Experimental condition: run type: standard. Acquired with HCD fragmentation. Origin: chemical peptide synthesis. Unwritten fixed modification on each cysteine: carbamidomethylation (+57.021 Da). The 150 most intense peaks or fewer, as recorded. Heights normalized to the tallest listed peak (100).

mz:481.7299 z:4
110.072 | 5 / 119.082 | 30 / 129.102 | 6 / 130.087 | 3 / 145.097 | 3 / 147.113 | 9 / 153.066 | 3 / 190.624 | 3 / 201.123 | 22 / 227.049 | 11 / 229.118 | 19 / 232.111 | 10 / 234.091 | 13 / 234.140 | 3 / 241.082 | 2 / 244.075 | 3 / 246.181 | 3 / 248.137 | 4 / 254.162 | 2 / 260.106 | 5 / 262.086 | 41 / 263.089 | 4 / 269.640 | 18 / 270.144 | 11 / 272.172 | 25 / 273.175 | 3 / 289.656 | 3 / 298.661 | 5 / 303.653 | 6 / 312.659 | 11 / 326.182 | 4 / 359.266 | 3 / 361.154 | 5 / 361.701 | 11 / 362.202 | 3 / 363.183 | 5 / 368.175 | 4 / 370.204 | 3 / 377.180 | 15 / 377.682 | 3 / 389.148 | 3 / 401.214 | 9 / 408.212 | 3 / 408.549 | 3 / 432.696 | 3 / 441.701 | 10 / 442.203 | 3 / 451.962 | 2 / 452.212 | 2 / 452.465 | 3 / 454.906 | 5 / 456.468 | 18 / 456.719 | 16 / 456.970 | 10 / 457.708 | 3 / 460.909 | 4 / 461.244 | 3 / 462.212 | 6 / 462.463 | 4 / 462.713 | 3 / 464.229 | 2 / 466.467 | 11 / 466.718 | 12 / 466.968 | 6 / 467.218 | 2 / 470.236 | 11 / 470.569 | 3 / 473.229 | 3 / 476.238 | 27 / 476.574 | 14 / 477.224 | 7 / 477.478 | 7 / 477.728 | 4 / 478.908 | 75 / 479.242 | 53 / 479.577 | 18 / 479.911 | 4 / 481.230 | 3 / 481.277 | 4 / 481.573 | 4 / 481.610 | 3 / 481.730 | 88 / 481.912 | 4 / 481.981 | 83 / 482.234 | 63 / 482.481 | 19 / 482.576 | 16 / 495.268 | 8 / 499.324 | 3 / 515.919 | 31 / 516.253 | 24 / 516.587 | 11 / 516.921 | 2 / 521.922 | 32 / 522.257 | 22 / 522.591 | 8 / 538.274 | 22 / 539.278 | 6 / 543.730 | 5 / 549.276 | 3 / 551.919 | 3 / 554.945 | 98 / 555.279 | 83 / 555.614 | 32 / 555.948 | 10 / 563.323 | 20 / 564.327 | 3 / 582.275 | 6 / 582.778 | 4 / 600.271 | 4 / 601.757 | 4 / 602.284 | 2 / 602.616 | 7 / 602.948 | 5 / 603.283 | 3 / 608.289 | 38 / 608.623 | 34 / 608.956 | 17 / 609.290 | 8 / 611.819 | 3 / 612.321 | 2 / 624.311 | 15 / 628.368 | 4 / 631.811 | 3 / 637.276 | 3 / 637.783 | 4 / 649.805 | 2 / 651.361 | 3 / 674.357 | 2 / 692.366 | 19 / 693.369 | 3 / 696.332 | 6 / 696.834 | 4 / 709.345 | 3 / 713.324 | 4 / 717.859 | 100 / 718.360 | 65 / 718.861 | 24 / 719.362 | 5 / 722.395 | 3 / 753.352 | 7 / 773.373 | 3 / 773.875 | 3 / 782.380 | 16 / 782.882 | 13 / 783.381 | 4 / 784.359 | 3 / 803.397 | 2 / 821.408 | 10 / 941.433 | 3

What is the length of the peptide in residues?
Its length is 16 residues.

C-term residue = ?
Arginine, symbol R.

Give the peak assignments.
110.072 immonium H | 201.123 int VE-CO | 229.118 int VE | 232.111 int CV-CO | 234.091 a2 | 244.075 b2-H2O | 254.162 y2-H2O | 260.106 int CV | 262.086 b2 | 263.089 b2 isotope | 269.640 y4^2 | 270.144 y4^2 isotope | 272.172 y2 | 273.175 y2 isotope | 326.182 y5^2 | 361.154 b3 | 361.701 y6^2 | 362.202 y6^2 isotope | 389.148 int CVE | 401.214 y3 | 408.212 y10^3 | 408.549 y10^3 isotope | 456.468 y15^4 | 456.719 y15^4 isotope | 456.970 y15^4 2nd isotope | 470.236 int PDRT | 477.224 parent-H2O^4 | 477.478 parent-NH3^4 | 477.728 parent-NH3^4 isotope | 478.908 y12^3 | 479.242 y12^3 isotope | 479.577 y12^3 2nd isotope | 479.911 y12^3 3rd isotope | 481.730 parent^4 | 481.981 parent^4 isotope | 482.234 parent^4 2nd isotope | 482.481 parent^4 3rd isotope | 521.922 y13^3 | 522.257 y13^3 isotope | 522.591 y13^3 2nd isotope | 538.274 y4 | 539.278 y4 isotope | 554.945 y14^3 | 555.279 y14^3 isotope | 555.614 y14^3 2nd isotope | 555.948 y14^3 3rd isotope | 601.757 b10^2 | 608.289 y15^3 | 608.623 y15^3 isotope | 608.956 y15^3 2nd isotope | 609.290 y15^3 3rd isotope | 611.819 y10^2 | 612.321 y10^2 isotope | 637.276 b11^2 | 637.783 b11^2 isotope | 651.361 y5 | 709.345 y12-NH3^2 | 713.324 int PDRTQD | 717.859 y12^2 | 718.360 y12^2 isotope | 718.861 y12^2 2nd isotope | 719.362 y12^2 3rd isotope | 722.395 y6 | 773.373 y13-H2O^2 | 773.875 y13-H2O^2 isotope | 782.380 y13^2 | 782.882 y13^2 isotope | 783.381 y13^2 2nd isotope

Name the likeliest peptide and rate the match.
#1 TCVEPDRTQDAIHEPR [almost certain, 99%]